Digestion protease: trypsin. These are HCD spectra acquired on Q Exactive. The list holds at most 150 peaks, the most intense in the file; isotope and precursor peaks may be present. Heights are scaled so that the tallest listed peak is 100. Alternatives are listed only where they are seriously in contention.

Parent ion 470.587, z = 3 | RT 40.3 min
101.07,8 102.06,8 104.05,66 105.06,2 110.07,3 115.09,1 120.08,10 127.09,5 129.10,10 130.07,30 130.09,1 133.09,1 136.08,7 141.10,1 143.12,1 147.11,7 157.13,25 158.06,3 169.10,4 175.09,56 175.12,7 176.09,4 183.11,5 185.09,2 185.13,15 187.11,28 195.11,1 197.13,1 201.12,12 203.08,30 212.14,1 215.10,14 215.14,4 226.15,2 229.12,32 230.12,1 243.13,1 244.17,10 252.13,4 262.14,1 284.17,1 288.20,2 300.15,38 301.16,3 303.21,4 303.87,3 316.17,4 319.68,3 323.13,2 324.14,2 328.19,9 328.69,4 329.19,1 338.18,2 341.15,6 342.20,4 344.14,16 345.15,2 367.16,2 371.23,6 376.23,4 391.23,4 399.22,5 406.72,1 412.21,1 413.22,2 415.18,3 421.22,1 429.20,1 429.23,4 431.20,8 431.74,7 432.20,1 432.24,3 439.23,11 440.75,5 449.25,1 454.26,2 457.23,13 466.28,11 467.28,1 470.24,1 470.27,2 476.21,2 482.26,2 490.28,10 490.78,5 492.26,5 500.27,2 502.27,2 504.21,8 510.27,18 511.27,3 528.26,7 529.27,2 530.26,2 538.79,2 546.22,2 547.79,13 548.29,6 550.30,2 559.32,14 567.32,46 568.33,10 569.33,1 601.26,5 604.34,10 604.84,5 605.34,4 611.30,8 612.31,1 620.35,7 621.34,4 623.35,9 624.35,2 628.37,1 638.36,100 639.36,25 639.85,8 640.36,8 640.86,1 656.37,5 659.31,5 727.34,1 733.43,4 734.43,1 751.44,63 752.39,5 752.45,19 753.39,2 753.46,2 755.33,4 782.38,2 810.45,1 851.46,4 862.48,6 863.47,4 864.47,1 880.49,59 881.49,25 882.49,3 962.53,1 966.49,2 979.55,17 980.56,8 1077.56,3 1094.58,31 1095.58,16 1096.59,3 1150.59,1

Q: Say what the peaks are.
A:
immonium E 102.06
immonium M 104.05
immonium M iso1 105.06
y(1)-H2O 129.10
y(1)-NH3 130.09
immonium Y 136.08
y(1) 147.11
int. AL-CO 157.13
a(2) 175.09
a(2) iso1 176.09
int. AL 185.13
int. DV-CO 187.11
int. LD-CO 201.12
b(2) 203.08
int. DV 215.10
int. EI-CO 215.14
int. LD 229.12
int. LD iso1 230.12
int. EI 243.13
y(4)++ 284.17
int. ALD 300.15
int. ALD iso1 301.16
y(2) 303.21
b(3) 316.17
y(5)++ 319.68
int. LDV 328.19
int. LDV iso1 329.19
int. VEI 342.20
int. DVE 344.14
int. DVE iso1 345.15
y(6)++ 376.23
int. ALDV 399.22
int. TYR 421.22
b(4) 431.20
y(7)-H2O++ 431.74
b(4) iso1 432.20
y(7)-H2O++ iso1 432.24
y(7)++ 440.75
y(3)-NH3 449.25
int. LDVE 457.23
y(3) 466.28
y(3) iso1 467.28
y(8)++ 490.28
y(8)++ iso1 490.78
int. ATYR 492.26
a(5) 502.27
b(5) 530.26
y(9)-H2O++ 538.79
y(9)++ 547.79
y(9)++ iso1 548.29
y(4)-NH3 550.30
y(4) 567.32
y(4) iso1 568.33
y(4) iso2 569.33
y(10)++ 604.34
y(10)++ iso1 604.84
y(10)++ iso2 605.34
y(5)-H2O 620.35
y(5)-NH3 621.34
y(5) 638.36
y(5) iso1 639.36
y(11)++ 639.85
y(11)++ iso1 640.36
y(11)++ iso2 640.86
b(6) 659.31
y(6)-H2O 733.43
y(6) 751.44
y(6) iso1 752.45
y(6) iso2 753.46
y(7)-H2O 862.48
y(7) 880.49
y(7) iso1 881.49
y(7) iso2 882.49
y(8)-NH3 962.53
y(8) 979.55
y(8) iso1 980.56
y(9)-NH3 1077.56
y(9) 1094.58
y(9) iso1 1095.58
y(9) iso2 1096.59

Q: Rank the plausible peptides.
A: MALDVEIATYRK
Probability: 0.99
Other contenders: none